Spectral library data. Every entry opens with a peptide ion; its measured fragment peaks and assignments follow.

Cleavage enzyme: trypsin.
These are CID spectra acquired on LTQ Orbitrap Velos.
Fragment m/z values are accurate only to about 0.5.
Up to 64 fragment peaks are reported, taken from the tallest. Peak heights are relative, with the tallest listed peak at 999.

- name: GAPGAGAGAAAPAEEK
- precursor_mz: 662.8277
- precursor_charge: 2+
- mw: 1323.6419
          mz      rel_int   Annotation
======================================
      354.24           21          b5+
      411.16           11
      464.23           22      b7-H2O+
      482.23           47          b7+
      539.25           28          b8+
      573.28          118          y5+
      574.32           20      y5+ 13C
      592.26           19
      598.93          999        y14++
      599.73           24
      610.30           42          b9+
      644.38          133          y6+
      645.36           51      y6+ 13C
      653.22           18
      654.04           66 parent-H2O++
      681.37           58         b10+
      682.41           13     b10+ 13C
      715.40           70          y7+
      716.41           20      y7+ 13C
      734.33           19
      752.40           99         b11+
      753.39           23     b11+ 13C
      786.43           38          y8+
      787.51           10      y8+ 13C
      843.45          106          y9+
      844.50           36      y9+ 13C
      914.49           24         y10+
      971.49           61         y11+
      972.48           26     y11+ 13C
     1049.64           16
     1178.61           11
Estimated confidence: secure, 99%